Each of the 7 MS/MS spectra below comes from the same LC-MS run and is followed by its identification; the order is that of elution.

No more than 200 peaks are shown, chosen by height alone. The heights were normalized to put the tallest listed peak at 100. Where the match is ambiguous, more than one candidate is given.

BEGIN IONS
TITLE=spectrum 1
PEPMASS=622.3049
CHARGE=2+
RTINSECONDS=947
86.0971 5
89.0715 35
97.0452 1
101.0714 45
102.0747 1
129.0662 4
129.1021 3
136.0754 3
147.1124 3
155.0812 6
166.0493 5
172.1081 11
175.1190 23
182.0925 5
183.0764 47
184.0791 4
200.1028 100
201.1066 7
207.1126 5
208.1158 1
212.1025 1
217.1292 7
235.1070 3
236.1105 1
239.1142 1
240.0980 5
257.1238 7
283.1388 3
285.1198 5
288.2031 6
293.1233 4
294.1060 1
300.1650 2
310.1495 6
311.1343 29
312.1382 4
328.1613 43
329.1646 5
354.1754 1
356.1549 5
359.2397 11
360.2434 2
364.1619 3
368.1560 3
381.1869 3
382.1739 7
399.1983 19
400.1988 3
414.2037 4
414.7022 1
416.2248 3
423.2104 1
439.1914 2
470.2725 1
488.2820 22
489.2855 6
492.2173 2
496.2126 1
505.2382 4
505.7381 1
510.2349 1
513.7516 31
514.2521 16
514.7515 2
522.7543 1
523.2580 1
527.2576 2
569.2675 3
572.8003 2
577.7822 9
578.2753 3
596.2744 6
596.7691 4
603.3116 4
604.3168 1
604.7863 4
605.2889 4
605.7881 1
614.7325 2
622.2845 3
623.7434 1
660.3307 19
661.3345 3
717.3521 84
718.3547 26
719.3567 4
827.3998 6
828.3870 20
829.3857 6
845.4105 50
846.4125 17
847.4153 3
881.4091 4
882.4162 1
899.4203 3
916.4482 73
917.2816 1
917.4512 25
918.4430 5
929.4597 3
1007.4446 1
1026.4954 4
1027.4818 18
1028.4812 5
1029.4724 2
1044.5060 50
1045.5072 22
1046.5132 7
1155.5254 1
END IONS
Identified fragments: 200.1028 b2, 717.3521 y7, 916.4482 y9, 845.4105 y8, 1044.5060 y10, 183.0764 b2-NH3, 101.0714 imm Q, 328.1613 b3, 513.7516 y10-H2O++, 311.1343 b3-NH3, 718.3547 y7 isotope, 917.4512 y9 isotope, 175.1190 y1, 1045.5072 y10 isotope, 488.2820 y4, 828.3870 y8-NH3, 399.1983 b4, 660.3307 y6, 1027.4818 y10-NH3, 846.4125 y8 isotope, 514.2521 y10-H2O++ isotope, 172.1081 a2, 359.2397 y3, 577.7822 y11-H2O++, 382.1739 b4-NH3, 257.1238 int. QQ, 201.1066 b2 isotope, 1046.5132 y10 2nd isotope, 310.1495 b3-H2O, 829.3857 y8-NH3 isotope, 827.3998 y8-H2O, 489.2855 y4 isotope, 288.2031 y2, 182.0925 b2-H2O, 1028.4812 y10-NH3 isotope, 329.1646 b3 isotope, 86.0971 imm L/I, 1026.4954 y10-H2O, 719.3567 y7 2nd isotope, 603.3116 y5, 312.1382 b3-NH3 isotope, 414.2037 y8-H2O++, 184.0791 b2-NH3 isotope, 661.3345 y6 isotope, 381.1869 b4-H2O, 578.2753 y11-NH3++, 847.4153 y8 2nd isotope, 400.1988 b4 isotope, 899.4203 y9-NH3, 514.7515 y10-H2O++ 2nd isotope, 360.2434 y3 isotope, 527.2576 b5, 300.1650 a3, 523.2580 y10++ isotope, 604.3168 y5 isotope, 414.7022 y8-H2O++ isotope, 423.2104 y8++, 522.7543 y10++, 510.2349 b5-NH3, 470.2725 y4-H2O, 102.0747 imm Q isotope
Sequence: AQQAQGGDEAIR
Match probability: 99%

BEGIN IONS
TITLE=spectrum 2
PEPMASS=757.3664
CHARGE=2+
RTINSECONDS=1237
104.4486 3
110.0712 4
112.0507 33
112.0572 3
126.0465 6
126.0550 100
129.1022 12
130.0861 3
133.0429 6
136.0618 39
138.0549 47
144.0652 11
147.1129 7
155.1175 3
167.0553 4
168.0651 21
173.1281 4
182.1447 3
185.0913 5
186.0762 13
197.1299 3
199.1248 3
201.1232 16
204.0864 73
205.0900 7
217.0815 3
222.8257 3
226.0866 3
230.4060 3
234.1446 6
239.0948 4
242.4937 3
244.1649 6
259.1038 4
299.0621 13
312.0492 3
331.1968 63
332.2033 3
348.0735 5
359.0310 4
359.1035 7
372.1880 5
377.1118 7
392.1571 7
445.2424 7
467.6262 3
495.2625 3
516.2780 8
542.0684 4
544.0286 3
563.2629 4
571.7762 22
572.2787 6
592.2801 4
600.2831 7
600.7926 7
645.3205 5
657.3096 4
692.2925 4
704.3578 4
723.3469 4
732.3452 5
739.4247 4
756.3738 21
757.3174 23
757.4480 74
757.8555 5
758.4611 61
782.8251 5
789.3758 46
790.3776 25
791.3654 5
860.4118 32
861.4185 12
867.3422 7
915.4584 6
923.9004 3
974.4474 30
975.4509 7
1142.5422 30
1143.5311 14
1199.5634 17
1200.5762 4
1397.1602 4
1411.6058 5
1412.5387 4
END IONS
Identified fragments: 331.1968 y3, 789.3758 y8, 860.4118 y9, 1142.5422 y12, 974.4474 y10, 790.3776 y8 isotope, 571.7762 y12++, 1199.5634 y13, 201.1232 b2, 129.1022 y1-H2O, 861.4185 y9 isotope, 516.2780 y5, 445.2424 y4, 600.2831 y13++, 147.1129 y1, 975.4509 y10 isotope, 572.2787 y12++ isotope, 234.1446 y2, 732.3452 y7, 645.3205 y6, 372.1880 b4, 1200.5762 y13 isotope, 259.1038 int. SNG, 173.1281 a2, 563.2629 y12-NH3++, 657.3096 y14++, 332.2033 y3 isotope, 130.0861 y1-NH3
Sequence: ISNGPANAGSEANPSK
Match probability: 99%

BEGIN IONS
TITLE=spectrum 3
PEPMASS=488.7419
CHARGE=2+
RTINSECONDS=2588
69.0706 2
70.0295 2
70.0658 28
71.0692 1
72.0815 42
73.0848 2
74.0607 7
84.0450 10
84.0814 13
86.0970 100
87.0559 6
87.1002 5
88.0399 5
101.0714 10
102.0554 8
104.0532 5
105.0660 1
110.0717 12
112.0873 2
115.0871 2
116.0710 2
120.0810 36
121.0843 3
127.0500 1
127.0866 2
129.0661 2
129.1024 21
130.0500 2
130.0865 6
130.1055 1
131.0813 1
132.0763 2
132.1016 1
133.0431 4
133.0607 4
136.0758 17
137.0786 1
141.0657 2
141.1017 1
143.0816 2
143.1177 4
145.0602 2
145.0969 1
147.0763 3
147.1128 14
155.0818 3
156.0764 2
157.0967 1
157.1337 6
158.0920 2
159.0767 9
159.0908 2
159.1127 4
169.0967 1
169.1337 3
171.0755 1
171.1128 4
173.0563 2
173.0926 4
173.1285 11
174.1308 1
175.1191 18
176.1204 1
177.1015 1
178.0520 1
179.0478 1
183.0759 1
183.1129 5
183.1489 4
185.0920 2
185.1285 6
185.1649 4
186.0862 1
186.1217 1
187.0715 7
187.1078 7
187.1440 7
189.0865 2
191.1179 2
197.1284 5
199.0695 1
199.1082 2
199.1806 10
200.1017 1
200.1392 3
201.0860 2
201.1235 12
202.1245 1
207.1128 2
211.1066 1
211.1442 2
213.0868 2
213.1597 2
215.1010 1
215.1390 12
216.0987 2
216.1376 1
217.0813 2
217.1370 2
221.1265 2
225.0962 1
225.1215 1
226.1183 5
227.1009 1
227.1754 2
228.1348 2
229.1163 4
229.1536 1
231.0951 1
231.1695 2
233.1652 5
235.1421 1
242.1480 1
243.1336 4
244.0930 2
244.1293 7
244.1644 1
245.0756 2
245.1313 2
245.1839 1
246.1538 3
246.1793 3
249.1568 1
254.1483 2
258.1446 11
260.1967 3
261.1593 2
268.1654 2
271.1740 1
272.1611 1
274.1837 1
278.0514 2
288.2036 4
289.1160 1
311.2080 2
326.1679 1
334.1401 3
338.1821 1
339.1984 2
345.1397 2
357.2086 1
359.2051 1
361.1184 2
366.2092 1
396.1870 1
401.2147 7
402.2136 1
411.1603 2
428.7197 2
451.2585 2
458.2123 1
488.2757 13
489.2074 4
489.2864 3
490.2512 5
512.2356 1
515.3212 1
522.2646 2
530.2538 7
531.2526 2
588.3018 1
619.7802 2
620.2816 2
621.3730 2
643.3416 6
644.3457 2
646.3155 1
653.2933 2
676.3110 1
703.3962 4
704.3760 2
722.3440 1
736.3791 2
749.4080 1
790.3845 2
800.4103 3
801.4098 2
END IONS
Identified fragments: 86.0970 imm L/I, 120.0810 imm F, 70.0658 imm P, 175.1191 y1, 84.0450 imm E-H2O, 159.0767 a2, 102.0554 imm E, 530.2538 y4, 401.2147 y3, 187.0715 b2, 643.3416 y5, 87.1002 imm L/I isotope, 88.0399 a1, 334.1401 b3, 121.0843 imm F isotope, 112.0873 imm R-NH3, 644.3457 y5 isotope, 531.2526 y4 isotope, 158.0920 y1-NH3, 176.1204 y1 isotope, 71.0692 imm P isotope
Sequence: DAFIEPER
Match probability: 85%

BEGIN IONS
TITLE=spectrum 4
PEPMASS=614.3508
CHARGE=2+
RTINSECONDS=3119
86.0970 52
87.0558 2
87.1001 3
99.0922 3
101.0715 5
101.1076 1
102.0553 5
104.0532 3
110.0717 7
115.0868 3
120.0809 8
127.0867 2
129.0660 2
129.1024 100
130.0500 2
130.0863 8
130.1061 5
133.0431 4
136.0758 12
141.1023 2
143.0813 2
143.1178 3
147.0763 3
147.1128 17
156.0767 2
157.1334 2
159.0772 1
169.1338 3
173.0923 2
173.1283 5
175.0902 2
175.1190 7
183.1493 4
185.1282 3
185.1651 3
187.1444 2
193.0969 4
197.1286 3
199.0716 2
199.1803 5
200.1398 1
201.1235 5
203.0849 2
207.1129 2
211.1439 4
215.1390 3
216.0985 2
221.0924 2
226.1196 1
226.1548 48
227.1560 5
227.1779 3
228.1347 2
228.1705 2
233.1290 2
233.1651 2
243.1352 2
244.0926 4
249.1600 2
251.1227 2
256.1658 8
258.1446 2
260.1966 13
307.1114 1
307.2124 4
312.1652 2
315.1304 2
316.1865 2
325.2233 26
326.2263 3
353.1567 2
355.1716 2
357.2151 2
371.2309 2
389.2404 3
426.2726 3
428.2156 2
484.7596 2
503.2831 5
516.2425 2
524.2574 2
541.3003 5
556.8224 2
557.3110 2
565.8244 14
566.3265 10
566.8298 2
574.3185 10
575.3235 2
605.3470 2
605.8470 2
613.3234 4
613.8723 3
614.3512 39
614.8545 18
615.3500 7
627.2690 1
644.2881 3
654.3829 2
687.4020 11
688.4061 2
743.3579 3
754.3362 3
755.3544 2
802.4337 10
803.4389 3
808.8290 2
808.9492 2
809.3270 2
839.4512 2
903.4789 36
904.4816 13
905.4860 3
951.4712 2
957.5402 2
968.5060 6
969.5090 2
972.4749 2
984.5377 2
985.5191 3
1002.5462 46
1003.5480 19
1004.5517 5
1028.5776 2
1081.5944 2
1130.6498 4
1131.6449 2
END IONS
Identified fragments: 129.1024 y1-H2O, 86.0970 imm L/I, 226.1548 b2, 1002.5462 y9, 614.3512 precursor++, 903.4789 y8, 325.2233 b3, 1003.5480 y9 isotope, 614.8545 precursor++ isotope, 147.1128 y1, 565.8244 y10++, 904.4816 y8 isotope, 260.1966 y2, 687.4020 y6, 802.4337 y7, 574.3185 y5, 566.3265 y10++ isotope, 130.0863 y1-NH3, 968.5060 b9, 503.2831 y4, 1004.5517 y9 2nd isotope, 102.0553 imm E, 201.1235 int. VT, 130.1061 y1-H2O isotope, 541.3003 b5, 173.1283 int. VT-CO, 227.1560 b2 isotope, 244.0926 int. NE, 1130.6498 y10, 307.2124 b3-H2O, 326.2263 b3 isotope, 87.1001 imm L/I isotope, 905.4860 y8 2nd isotope, 803.4389 y7 isotope, 389.2404 y3, 985.5191 y9-NH3, 185.1282 int. IA, 215.1390 int. EL-CO, 426.2726 b4, 1081.5944 b10, 688.4061 y6 isotope, 605.3470 precursor-H2O++, 969.5090 b9 isotope, 87.0558 imm N, 1131.6449 y10 isotope, 984.5377 y9-H2O, 654.3829 b6, 605.8470 precursor-H2O++ isotope, 428.2156 int. IANE, 315.1304 int. ANE, 484.7596 b9++, 557.3110 y10-NH3++, 216.0985 int. NE-CO, 371.2309 y3-H2O, 243.1352 int. EL, 157.1334 int. IA-CO, 951.4712 b9-NH3, 566.8298 y10++ 2nd isotope, 575.3235 y5 isotope, 228.1705 int. KV, 556.8224 y10-H2O++, 101.1076 imm K
Sequence: PKVTDIANELK
Match probability: 99%

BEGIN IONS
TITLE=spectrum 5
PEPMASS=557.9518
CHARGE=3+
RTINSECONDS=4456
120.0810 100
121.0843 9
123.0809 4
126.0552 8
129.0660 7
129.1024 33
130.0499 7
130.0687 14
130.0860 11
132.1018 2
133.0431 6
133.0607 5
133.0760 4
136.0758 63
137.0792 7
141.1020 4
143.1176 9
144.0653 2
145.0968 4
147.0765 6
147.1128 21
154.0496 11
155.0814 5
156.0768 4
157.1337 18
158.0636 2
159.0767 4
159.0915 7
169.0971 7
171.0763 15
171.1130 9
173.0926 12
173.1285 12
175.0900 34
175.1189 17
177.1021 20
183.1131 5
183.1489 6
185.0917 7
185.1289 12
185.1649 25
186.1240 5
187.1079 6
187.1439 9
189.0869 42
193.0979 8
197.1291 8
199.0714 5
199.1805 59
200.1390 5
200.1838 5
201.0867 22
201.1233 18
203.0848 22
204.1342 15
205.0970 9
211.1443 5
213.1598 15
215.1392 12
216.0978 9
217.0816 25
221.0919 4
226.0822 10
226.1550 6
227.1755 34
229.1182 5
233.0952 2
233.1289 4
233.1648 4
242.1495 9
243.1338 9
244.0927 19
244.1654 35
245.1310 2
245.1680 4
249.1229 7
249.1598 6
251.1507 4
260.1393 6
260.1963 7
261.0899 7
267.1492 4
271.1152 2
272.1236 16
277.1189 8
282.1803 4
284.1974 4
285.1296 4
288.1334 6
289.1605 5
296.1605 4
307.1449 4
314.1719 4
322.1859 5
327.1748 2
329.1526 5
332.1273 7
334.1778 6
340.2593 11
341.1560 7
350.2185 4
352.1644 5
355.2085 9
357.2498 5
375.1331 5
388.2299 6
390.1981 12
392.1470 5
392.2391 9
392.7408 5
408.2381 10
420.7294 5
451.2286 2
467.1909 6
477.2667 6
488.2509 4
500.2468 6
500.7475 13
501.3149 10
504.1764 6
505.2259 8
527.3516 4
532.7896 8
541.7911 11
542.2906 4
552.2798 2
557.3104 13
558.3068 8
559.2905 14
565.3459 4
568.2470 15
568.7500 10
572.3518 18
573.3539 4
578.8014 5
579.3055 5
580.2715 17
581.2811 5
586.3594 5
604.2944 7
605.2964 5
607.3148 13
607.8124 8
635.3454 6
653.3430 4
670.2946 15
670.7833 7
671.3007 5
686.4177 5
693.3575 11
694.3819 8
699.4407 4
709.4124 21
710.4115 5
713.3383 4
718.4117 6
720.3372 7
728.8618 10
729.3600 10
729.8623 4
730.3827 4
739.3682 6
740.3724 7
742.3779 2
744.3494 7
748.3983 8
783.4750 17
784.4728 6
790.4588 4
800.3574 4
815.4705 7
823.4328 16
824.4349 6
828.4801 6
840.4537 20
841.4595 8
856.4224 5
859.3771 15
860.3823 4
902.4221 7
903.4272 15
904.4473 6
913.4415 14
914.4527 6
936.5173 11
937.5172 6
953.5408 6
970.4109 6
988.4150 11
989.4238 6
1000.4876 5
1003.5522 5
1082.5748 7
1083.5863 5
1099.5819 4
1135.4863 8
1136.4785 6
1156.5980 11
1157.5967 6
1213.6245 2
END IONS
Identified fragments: 136.0758 imm Y, 244.1654 y2, 175.0900 a2, 129.1024 y1-H2O, 203.0848 b2, 147.1128 y1, 823.4328 y7, 1156.5980 y10, 936.5173 y8, 130.0860 y1-NH3, 694.3819 y6, 332.1273 b3, 137.0792 imm Y isotope, 1157.5967 y10 isotope, 937.5172 y8 isotope, 635.3454 y11++, 226.1550 y2-H2O, 824.4349 y7 isotope, 357.2498 y3, 579.3055 y10++ isotope, 578.8014 y10++, 565.3459 y5, 245.1680 y2 isotope, 1099.5819 y9, 552.2798 precursor-NH3+++
Sequence: MAEALGYIEEAHIPK
Match probability: 99%

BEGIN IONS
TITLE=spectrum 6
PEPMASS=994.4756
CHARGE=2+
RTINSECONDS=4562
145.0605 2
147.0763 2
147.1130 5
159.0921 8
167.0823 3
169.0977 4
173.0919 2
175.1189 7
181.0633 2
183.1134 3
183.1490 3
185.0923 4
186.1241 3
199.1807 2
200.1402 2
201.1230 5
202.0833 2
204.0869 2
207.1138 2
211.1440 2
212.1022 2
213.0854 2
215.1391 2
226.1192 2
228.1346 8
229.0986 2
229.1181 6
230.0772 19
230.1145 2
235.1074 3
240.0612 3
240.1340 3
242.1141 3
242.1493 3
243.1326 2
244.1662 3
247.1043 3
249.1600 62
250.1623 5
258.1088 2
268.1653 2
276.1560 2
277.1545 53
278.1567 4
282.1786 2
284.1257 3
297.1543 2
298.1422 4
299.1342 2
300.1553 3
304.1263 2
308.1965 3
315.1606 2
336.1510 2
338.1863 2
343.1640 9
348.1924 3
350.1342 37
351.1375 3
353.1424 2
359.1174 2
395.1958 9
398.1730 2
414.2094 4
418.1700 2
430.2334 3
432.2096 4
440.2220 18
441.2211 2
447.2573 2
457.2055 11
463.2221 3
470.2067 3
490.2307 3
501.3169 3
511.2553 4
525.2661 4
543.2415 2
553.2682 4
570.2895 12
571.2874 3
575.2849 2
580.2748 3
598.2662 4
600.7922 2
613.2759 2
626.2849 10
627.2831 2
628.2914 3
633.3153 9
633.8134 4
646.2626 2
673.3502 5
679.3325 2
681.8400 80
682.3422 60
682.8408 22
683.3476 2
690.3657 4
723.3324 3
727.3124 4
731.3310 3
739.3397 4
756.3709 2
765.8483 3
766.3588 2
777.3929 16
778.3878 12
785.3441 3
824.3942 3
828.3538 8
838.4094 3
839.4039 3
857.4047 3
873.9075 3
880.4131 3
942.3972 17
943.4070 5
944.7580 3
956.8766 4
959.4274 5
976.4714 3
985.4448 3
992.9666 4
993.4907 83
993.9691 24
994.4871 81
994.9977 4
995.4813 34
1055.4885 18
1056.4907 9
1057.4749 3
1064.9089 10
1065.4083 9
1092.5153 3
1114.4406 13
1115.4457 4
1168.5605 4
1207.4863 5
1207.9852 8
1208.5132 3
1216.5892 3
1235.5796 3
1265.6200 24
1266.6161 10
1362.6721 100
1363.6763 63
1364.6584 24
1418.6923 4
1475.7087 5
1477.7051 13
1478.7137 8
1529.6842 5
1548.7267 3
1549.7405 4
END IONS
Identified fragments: 1362.6721 y11, 681.8400 y11++, 1363.6763 y11 isotope, 249.1600 a2, 682.3422 y11++ isotope, 277.1545 b2, 350.1342 int. YAD, 1265.6200 y10, 682.8408 y11++ 2nd isotope, 440.2220 b3, 1055.4885 y8, 942.3972 y7, 1477.7051 y12, 1266.6161 y10 isotope, 626.2849 b5, 633.3153 y10++, 1056.4907 y8 isotope, 1478.7137 y12 isotope, 828.3538 y6, 228.1346 int. LN, 250.1623 a2 isotope, 147.1130 y1, 943.4070 y7 isotope, 278.1567 b2 isotope, 727.3124 y5, 1168.5605 y9, 633.8134 y10++ isotope, 1549.7405 y13 isotope, 511.2553 b4, 598.2662 y4, 185.0923 int. DP-CO, 183.1490 int. PI-CO, 308.1965 int. PPI, 470.2067 y3, 235.1074 int. YA, 1548.7267 y13, 348.1924 int. IYA, 463.2221 int. IYAD, 284.1257 int. ADP, 723.3324 b6, 351.1375 int. YAD isotope, 213.0854 int. DP, 441.2211 b3 isotope, 627.2831 b5 isotope, 683.3476 y11++ 3rd isotope, 211.1440 int. PI, 200.1402 int. LN-CO, 230.1145 int. EQ-CO, 258.1088 int. EQ, 207.1138 int. YA-CO
Sequence: YIYADPPILNTEQC[Carbamidomethyl]YK
Match probability: 99%

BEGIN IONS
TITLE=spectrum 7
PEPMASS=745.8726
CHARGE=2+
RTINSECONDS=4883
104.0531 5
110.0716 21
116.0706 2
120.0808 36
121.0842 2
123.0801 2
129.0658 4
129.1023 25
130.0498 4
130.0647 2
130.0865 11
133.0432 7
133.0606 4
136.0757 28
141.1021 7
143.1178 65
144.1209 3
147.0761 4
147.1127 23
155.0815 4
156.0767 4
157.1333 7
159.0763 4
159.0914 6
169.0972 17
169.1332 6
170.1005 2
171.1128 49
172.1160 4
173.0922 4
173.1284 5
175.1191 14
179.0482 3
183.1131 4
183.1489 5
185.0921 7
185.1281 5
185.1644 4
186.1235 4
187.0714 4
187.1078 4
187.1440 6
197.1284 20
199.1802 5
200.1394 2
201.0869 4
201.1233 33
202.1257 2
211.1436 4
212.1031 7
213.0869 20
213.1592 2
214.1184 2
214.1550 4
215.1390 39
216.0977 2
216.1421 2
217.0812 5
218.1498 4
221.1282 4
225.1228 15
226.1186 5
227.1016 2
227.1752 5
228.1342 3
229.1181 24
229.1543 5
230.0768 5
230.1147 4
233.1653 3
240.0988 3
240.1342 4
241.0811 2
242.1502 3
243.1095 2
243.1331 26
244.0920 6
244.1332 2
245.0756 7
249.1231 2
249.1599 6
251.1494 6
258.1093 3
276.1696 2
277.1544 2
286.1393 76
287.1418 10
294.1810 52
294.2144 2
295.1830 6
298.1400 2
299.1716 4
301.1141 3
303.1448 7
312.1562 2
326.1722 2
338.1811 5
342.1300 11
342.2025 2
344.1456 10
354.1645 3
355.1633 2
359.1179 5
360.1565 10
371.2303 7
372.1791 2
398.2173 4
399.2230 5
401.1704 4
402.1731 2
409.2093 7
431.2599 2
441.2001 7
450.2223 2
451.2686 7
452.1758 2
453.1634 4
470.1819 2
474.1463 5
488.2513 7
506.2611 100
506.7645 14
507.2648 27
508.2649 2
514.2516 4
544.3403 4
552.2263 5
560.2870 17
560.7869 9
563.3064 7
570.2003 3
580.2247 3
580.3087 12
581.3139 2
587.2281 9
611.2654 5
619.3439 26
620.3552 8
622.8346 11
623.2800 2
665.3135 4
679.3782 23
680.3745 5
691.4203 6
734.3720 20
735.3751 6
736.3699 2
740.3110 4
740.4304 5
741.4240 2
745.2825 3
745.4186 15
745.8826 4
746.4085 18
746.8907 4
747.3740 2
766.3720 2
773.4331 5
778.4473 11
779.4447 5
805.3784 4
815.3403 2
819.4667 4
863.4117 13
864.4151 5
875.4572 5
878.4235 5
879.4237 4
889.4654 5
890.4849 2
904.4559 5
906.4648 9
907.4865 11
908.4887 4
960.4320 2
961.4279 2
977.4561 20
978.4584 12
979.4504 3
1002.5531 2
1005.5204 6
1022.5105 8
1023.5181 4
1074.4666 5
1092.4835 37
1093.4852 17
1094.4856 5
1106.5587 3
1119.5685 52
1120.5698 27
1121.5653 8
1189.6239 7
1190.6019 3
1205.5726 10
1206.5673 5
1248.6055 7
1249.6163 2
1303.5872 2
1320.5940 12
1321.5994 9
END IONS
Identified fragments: 1119.5685 y9, 215.1390 a2, 136.0757 imm Y, 1120.5698 y9 isotope, 243.1331 b2, 679.3782 y5, 560.2870 y9++, 225.1228 b2-H2O, 175.1191 y1, 580.3087 y4, 907.4865 y7, 778.4473 y6, 342.1300 int. EPD, 344.1456 int. DEV, 560.7869 y9++ isotope, 1022.5105 y8, 1121.5653 y9 2nd isotope, 1248.6055 y10, 441.2001 int. PDEV, 451.2686 y3, 338.1811 y2, 779.4447 y6 isotope, 889.4654 y7-H2O, 1023.5181 y8 isotope, 908.4887 y7 isotope, 354.1645 b3-H2O, 342.2025 int. VEL, 1249.6163 y10 isotope, 581.3139 y4 isotope, 216.1421 a2 isotope, 372.1791 b3
Sequence: ELEPDEVVELYR
Match probability: 99%

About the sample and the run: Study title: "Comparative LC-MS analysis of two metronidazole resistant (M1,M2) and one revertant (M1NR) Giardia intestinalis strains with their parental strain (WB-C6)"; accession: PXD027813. The sample was obtained from Giardia lamblia ATCC 50803. Trophozoites grown to 80% confluence in TYI-S-33, PBS-washed pellets lysed in octyl glucopyranoside/6 M urea, reduced, alkylated, on-filter trypsin digest; label-free 150 min C18 reversed-phase gradient on Q Exactive Plus Orbitrap. Sample conditions: material: trophozoite cells; medium: TYI-S-33; strain: WB-C6; genotype: parental, metronidazole sensitive. The digest was prepared with trypsin. Spectra were acquired by HCD fragmentation; the instrument was Q Exactive Plus.